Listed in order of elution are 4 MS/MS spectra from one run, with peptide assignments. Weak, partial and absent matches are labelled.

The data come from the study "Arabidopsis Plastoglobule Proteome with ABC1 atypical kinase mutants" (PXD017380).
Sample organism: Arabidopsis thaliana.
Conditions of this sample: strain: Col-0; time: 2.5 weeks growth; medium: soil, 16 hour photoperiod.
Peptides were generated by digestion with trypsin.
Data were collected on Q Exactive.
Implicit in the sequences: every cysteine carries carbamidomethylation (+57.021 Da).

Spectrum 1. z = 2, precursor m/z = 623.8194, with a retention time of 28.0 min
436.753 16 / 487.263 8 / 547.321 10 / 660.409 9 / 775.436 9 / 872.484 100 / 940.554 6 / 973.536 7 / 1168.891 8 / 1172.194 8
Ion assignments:
436.753	y_8++
487.263	y_9++
547.321	y_5
660.409	y_6
775.436	y_7
872.484	y_8
973.536	y_9
Top hit: GSETPDLTVATR
Conf.: high, 90%
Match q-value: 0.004
Neutral mass: 1245.624 Da

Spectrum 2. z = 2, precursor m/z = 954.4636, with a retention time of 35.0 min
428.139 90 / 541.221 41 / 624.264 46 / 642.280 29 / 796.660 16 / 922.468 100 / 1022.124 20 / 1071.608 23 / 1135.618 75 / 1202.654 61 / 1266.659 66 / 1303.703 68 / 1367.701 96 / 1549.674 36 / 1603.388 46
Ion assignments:
428.139	b_5
541.221	b_6
624.264	b_7-H2O
642.280	b_7
922.468	parent-CH4SO++
1071.608	y_10-CH4SO
1135.618	y_10
1202.654	y_11-CH4SO
1266.659	y_11
1303.703	y_12-CH4SO
1367.701	y_12
Top hit: SN[-17.0265]GGELTMGAIEKM[+15.9949]ELTK
Conf.: very low, 35%
Also possible: anything else [moderate, 65%]
Neutral mass: 1906.913 Da

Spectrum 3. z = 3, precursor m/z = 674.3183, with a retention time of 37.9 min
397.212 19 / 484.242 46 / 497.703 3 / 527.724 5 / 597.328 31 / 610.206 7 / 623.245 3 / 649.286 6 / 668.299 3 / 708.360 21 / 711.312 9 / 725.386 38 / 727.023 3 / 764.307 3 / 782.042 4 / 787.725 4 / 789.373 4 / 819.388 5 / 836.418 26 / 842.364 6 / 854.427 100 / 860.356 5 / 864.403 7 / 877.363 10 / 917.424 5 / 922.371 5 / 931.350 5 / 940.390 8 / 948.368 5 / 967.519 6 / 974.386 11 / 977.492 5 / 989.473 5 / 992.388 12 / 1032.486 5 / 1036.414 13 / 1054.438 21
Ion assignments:
397.212	y_3
484.242	y_4
597.328	y_5
708.360	y_6-NH3
711.312	b_6
725.386	y_6
836.418	y_7-H2O
854.427	y_7
922.371	b_8-H2O
940.390	b_8
967.519	y_8
1036.414	b_9-H2O
1054.438	b_9
Top hit: ELTTEIDNNIEQISSYK with an aluminium ion in place of three protons (+23.958 Da); the site is not settled
Conf.: high, 90%
From protein: Keratin, type I cytoskeletal 10 (KRT10, P13645)
Species: Homo sapiens
Neutral mass: 2019.933 Da

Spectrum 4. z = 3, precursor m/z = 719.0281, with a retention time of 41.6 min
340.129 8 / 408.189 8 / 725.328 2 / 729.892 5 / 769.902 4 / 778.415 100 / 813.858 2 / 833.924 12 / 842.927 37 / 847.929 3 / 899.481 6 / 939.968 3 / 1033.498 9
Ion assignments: nothing assigned
Top hit: unidentified
Neutral mass: 2154.062 Da